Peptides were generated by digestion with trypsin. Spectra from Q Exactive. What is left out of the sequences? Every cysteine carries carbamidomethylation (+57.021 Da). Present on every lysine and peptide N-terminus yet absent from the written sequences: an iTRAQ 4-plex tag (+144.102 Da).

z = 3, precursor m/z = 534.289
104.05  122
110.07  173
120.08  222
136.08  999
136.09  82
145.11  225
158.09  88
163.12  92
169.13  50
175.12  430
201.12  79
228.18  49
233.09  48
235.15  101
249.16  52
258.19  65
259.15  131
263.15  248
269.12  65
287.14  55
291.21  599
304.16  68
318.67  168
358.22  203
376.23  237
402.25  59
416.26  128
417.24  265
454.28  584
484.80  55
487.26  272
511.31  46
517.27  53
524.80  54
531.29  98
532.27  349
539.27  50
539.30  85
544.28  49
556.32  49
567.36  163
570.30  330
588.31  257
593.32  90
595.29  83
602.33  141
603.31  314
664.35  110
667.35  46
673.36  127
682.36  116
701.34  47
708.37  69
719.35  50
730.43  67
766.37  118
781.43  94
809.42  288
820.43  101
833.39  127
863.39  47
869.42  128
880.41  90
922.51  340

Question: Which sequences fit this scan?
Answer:
1) HEVTAVFAADAVAR 99%

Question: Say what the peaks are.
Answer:
110.07	imm(H)
120.08	imm(F)
145.11	cleaved tag
158.09	y1-NH3
175.12	y1
416.26	y4
487.26	y10-NH3^2+
531.29	y5
602.33	y6
664.35	b5-H2O
673.36	y7
682.36	b5
781.43	b6
820.43	y8

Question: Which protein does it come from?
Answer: 2-hydroxyacyl-CoA lyase 2 (Ilvbl, Q8BU33), residues 97 to 110.

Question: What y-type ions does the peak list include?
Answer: y1, y4, y5, y6, y7 and y8.

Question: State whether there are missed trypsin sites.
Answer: Zero missed sites.

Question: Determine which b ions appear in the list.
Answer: b5 and b6.